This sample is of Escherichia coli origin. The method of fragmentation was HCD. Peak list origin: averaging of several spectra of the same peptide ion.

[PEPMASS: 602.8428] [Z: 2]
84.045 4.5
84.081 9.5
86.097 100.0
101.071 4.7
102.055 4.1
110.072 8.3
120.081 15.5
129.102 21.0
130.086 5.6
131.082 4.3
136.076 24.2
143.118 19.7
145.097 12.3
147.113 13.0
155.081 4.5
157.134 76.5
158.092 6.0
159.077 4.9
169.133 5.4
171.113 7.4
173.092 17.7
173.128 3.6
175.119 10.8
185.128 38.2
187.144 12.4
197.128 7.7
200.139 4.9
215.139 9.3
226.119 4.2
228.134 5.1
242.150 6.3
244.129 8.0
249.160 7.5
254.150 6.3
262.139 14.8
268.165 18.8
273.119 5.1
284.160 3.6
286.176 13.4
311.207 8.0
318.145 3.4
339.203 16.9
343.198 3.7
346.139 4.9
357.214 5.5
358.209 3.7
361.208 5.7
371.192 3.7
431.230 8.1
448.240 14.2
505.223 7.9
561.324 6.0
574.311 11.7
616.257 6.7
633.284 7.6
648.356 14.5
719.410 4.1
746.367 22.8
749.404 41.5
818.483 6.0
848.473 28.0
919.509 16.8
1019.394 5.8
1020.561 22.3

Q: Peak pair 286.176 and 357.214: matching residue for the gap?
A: The difference is 71.038, which corresponds to alanine (A), residue mass 71.037.

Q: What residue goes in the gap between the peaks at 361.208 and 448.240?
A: The gap equals 87.032 and corresponds to serine (S), which has a residue mass of 87.032.

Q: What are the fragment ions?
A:
- 147.113: y(1) +K
- 262.139: y(2) +D
- 361.208: y(3) +V
- 448.240: y(4) +S
- 561.324: y(5) +L
- 648.356: y(6) +S
- 749.404: y(7) +T
- 848.473: y(8) +V
- 919.509: y(9) +A
- 1020.561: y(10) +T
- 185.128: b(2) +AL
- 286.176: b(3) +T
- 357.214: b(4) +A
- 129.102: y(1)-H2O
- 130.086: y(1)-NH3
- 244.129: y(2)-H2O
- 343.198: y(3)-H2O
- 268.165: b(3)-H2O
- 339.203: b(4)-H2O
- 157.134: a(2)
- 143.118: int(AV-CO)
- 145.097: int(TA-CO)
- 155.081: int(TA-H2O)
- 171.113: int(AV)
- 173.092: int(TA)
- 187.144: int(LT-CO)
- 197.128: int(LT-H2O)
- 215.139: int(LT)
- 84.081: K-NH3 immonium
- 86.097: L/I immonium

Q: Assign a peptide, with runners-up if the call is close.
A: ALTAVTSLSVDK, very strong, 99%

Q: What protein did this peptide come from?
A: Large ribosomal subunit protein bL32 (rpmF, P0A7N4), residues 21 to 32.

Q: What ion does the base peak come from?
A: Ion: L/I immonium. m/z: 86.097. Corresponds to the immonium ion of leucine or isoleucine.

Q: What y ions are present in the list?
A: y1, y2, y3, y4, y5, y6, y7, y8, y9 and y10.